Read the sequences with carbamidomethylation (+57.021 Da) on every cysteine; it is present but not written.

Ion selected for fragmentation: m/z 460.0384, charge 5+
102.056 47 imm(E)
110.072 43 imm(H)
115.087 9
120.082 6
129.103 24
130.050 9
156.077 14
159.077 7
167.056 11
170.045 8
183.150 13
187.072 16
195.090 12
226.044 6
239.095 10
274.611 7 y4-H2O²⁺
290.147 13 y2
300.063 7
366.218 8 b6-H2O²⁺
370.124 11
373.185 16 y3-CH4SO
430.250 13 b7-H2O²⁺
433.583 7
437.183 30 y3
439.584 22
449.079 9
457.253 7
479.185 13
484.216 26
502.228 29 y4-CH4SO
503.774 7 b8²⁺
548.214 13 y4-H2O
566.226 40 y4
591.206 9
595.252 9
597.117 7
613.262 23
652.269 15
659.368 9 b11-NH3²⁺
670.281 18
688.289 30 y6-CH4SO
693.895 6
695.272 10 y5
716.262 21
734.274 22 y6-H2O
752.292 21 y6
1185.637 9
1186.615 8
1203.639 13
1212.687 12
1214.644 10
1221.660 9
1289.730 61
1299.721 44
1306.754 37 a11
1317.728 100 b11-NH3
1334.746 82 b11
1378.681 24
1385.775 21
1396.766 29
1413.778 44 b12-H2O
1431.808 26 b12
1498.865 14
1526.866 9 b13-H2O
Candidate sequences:
1. QKLHELQEKLSPLGEEM[+15.9949]RD, 90%
Modified residues: oxidation on M17 | Error: +1.2 ppm | Cleavages seen: 8 of 18 | Observed mass: 2295.156 Da

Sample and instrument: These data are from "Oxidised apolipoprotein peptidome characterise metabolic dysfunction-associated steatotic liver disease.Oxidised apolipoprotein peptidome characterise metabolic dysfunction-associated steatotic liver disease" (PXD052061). Species: Homo sapiens. Serum from patients with biopsy-confirmed metabolic dysfunction-associated steatotic liver disease (MASLD) and matched healthy controls was profiled by untargeted low molecular weight proteomics and peptidomics. The goal was to find circulating peptides, especially oxidised apolipoprotein fragments, that distinguish MASLD from controls and relate to disease stage and metabolic features. No enzymatic digestion preceded the measurement of these peptides. Data were collected on Q Exactive.